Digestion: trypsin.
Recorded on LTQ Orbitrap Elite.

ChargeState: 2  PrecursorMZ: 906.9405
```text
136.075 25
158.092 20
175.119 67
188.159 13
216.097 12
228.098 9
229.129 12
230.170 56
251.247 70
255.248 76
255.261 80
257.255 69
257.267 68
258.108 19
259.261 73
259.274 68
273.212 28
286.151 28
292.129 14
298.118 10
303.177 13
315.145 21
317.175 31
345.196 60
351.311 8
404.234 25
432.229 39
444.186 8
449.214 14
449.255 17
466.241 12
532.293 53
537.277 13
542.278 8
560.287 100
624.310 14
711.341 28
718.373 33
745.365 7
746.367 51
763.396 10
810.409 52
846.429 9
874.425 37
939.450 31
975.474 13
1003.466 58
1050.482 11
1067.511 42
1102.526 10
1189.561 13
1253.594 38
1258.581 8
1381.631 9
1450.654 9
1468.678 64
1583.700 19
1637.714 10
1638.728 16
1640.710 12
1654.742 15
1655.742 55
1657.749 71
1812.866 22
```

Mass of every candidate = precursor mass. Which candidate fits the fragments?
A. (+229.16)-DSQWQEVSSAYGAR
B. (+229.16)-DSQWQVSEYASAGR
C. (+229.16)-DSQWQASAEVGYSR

Choice A, (+229.16)-DSQWQEVSSAYGAR.

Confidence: 99%
Fragment matches:
y1 175.119
y3 303.177
y4 466.241
y5 537.277
y6 624.310
y7 711.341
y8 810.409
y9 939.450
y10 1067.511
y11 1253.594
y13 1468.678
b1 345.196
b2 432.229
b3 560.287
b4 746.367
b5 874.425
b6 1003.466
b7 1102.526
b8 1189.561
y1-NH3 158.092
y2-NH3 229.129
y3-NH3 286.151
y4-NH3 449.214
y10-NH3 1050.482
b3-H2O 542.278
b9-H2O 1258.581
a2 404.234
a3 532.293
a4 718.373
a5 846.429
a6 975.474
parent 1812.866
int SQ 216.097
int QE 258.108
int AYG 292.129
int QW 315.145
int WQE 444.186
imm Y 136.075
whole tag 230.170